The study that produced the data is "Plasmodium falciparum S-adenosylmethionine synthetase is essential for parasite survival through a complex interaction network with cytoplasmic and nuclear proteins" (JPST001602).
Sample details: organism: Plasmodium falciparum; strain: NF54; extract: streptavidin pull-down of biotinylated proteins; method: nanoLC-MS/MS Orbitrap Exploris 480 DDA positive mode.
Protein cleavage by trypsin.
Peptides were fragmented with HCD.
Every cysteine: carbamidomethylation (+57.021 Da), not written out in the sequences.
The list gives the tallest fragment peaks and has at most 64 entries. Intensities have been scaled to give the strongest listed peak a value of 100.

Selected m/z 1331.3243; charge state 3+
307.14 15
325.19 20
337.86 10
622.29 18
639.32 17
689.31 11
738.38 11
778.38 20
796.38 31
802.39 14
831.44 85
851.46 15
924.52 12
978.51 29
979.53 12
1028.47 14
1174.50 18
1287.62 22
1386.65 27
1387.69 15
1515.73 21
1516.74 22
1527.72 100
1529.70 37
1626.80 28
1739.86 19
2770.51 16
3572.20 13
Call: ELQDPNVCAFIVEPVQGEAGVIVPSDSYFPGVASLCK (0.90)
PTMs: only the fixed ones
Molecular formula: C178H275N43O57S2
Share of listed intensity explained: 69%
Bond coverage: 11 of 36
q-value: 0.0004
Order taken from the database: E1-V7, C8-F10, P14-V21, P24-Y28, P30-L35, C36-K37
Labelled peaks: y2 (307.14); PVQ internal (325.19); PNVCAF internal (689.31); b7-H2O (778.38); b7 (796.38); y8 (831.44); y9 (978.51); b10 (1174.50); b11 (1287.62); b12 (1386.65); b13 (1515.73); b13 isotope (1516.74); y14 (1527.72); y15 (1626.80); y16 (1739.86)